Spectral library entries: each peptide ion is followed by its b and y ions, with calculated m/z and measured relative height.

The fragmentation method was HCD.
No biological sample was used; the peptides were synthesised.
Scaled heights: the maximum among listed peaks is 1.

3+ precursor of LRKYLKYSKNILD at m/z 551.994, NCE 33
134.045 -- 0.18 [y1]
247.129 -- 0.34 [y2]
270.192 -- 0.08 [b2]
337.721 -- 0.06 [b5 2+]
398.287 -- 0.11 [b3]
401.769 -- 0.81 [b6 2+]
483.300 -- 0.47 [b7 2+]
490.774 -- 0.03 [y8 2+]
526.816 -- 0.11 [b8 2+]
561.351 -- 0.24 [b4]
590.864 -- 0.44 [b9 2+]
602.351 -- 0.05 [y5]
647.885 -- 0.68 [b10 2+]
674.435 -- 0.57 [b5]
689.383 -- 0.15 [y6]
704.427 -- 1.00 [b11 2+]
760.969 -- 0.06 [b12 2+]
802.530 -- 0.20 [b6]
852.446 -- 0.16 [y7]
965.593 -- 0.08 [b7]
1052.625 -- 0.03 [b8]
1180.720 -- 0.04 [b9]

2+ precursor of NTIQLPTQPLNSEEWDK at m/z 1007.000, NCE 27
147.113 -- 0.01 [y1]
216.098 -- 0.19 [b2]
262.140 -- 0.03 [y2]
329.182 -- 0.21 [b3]
448.219 -- 0.04 [y3]
457.241 -- 0.34 [b4]
570.325 -- 0.26 [b5]
577.262 -- 0.03 [y4]
706.304 -- 0.02 [y5]
722.341 -- 0.11 [y12 2+]
778.883 -- 0.06 [y13 2+]
793.336 -- 0.04 [y6]
842.912 -- 0.02 [y14 2+]
896.484 -- 0.04 [b8]
899.455 -- 0.02 [y15 2+]
907.379 -- 0.04 [y7]
1020.463 -- 0.01 [y8]
1117.516 -- 0.37 [y9]
1245.575 -- 0.02 [y10]
1346.622 -- 0.04 [y11]
1443.675 -- 1.00 [y12]
1556.759 -- 0.15 [y13]
1684.818 -- 0.05 [y14]

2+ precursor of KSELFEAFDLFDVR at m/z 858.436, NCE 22
175.119 -- 0.07 [y1]
216.134 -- 0.05 [b2]
274.187 -- 1.00 [y2]
345.177 -- 0.06 [b3]
389.214 -- 0.05 [y3]
458.261 -- 0.11 [b4]
536.283 -- 0.05 [y4]
605.329 -- 0.13 [b5]
649.367 -- 0.18 [y5]
734.372 -- 0.11 [b6]
764.394 -- 0.09 [y6]
794.388 -- 0.02 [y13 2+]
805.409 -- 0.09 [b7]
911.462 -- 0.11 [y7]
952.477 -- 0.05 [b8]
982.499 -- 0.14 [y8]
1067.504 -- 0.10 [b9]
1111.542 -- 0.11 [y9]
1180.589 -- 0.02 [b10]
1258.610 -- 0.10 [y10]
1327.657 -- 0.02 [b11]
1371.694 -- 0.03 [y11]
1442.684 -- 0.25 [b12]
1500.737 -- 0.03 [y12]
1541.752 -- 0.01 [b13]
1587.769 -- 0.07 [y13]

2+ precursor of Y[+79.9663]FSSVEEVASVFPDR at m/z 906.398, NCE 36
175.119 -- 0.81 [y1]
387.199 -- 0.95 [y3]
391.105 -- 0.83 [b2]
478.137 -- 0.37 [b3]
534.267 -- 0.92 [y4]
565.169 -- 0.04 [b4]
633.336 -- 0.23 [y5]
720.367 -- 0.57 [y6]
791.405 -- 1.00 [y7]
890.473 -- 0.57 [y8]
1019.516 -- 0.50 [y9]
1148.558 -- 0.96 [y10]
1247.627 -- 0.27 [y11]
1334.659 -- 0.29 [y12]
1421.691 -- 0.20 [y13]

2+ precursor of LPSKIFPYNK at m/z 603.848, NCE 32
147.113 -- 0.35 [y1]
211.144 -- 0.20 [b2]
261.156 -- 0.33 [y2]
426.271 -- 0.15 [b4]
455.263 -- 0.15 [y7 2+]
498.779 -- 0.18 [y8 2+]
521.272 -- 0.80 [y4]
547.306 -- 1.00 [y9 2+]
668.340 -- 0.59 [y5]
686.424 -- 0.25 [b6]
781.424 -- 0.35 [y6]
909.519 -- 0.20 [y7]
996.551 -- 0.54 [y8]
1093.604 -- 0.19 [y9]

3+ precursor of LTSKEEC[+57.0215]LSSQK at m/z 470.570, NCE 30
147.113 -- 0.12 [y1]
215.139 -- 0.18 [b2]
275.171 -- 0.05 [y2]
281.663 -- 0.01 [y5 2+]
362.203 -- 0.15 [y3]
424.695 -- 0.02 [b7 2+]
449.235 -- 0.38 [y4]
554.769 -- 0.29 [y9 2+]
559.309 -- 0.01 [b5]
562.320 -- 0.15 [y5]
598.285 -- 0.76 [y10 2+]
648.809 -- 1.00 [y11 2+]
688.351 -- 0.02 [b6]
722.350 -- 0.15 [y6]
848.382 -- 0.09 [b7]
851.393 -- 0.20 [y7]
980.435 -- 0.38 [y8]
1108.530 -- 0.04 [y9]